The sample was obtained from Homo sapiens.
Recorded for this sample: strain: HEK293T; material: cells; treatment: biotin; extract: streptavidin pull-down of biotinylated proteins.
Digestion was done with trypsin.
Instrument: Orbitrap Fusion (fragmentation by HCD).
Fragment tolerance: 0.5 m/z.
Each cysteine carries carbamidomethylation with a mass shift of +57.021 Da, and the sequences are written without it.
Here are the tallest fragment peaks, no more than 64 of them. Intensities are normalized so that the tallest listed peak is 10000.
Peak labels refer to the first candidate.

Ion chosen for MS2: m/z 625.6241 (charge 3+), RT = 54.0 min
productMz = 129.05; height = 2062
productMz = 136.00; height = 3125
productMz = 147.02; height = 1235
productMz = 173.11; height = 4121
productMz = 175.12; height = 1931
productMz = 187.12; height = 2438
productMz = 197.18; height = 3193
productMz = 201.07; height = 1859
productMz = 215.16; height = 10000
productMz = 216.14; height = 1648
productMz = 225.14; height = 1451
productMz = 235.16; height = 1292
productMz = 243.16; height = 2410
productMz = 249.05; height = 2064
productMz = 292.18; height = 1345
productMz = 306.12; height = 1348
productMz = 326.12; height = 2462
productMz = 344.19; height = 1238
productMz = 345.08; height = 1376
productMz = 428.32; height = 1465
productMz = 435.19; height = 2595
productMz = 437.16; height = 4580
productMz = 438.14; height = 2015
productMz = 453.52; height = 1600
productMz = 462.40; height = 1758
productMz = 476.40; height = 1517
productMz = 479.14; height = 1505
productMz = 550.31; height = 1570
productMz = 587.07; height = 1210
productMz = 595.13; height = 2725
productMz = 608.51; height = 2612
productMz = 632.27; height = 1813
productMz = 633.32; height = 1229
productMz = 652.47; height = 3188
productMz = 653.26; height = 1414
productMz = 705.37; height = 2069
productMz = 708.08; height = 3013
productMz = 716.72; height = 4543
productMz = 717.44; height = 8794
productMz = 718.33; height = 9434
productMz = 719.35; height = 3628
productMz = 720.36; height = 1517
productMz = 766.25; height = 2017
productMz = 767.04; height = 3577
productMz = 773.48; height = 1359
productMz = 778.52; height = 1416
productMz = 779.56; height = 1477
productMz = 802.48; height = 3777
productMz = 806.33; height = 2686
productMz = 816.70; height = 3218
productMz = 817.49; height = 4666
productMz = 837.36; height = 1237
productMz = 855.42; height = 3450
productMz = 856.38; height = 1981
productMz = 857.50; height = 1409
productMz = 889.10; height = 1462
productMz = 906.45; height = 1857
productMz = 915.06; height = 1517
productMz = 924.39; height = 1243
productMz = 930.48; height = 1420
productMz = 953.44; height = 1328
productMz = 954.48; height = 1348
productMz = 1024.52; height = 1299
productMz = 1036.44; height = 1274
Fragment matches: 175.12 is y1 | 306.12 is y2 | 435.19 is y3 | 550.31 is y4 | 718.33 is y6 | 855.42 is y7 | 428.32 is y7++ | 954.48 is y8 | 595.13 is y10++ | 652.47 is y11++ | 716.72 is y12++ | 766.25 is y13++ | 816.70 is y14++ | 243.16 is b2 | 344.19 is b3 | 837.36 is y7-H2O | 225.14 is b2-H2O | 326.12 is b3-H2O | 215.16 is a2 | 719.35 is y6 isotope | 856.38 is y7 isotope
Candidate: EITVEDSFVHPAN(deam)EMR (high, 98%)
PTMs: deamidation on N13; Molecular formula: C80H123N21O29S; Backbone bonds with an ion: 12 of 15; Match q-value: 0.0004; Protein match: Leucine-rich repeat-containing protein 7 (LRRC7, Q96NW7); Protein positions: 623-638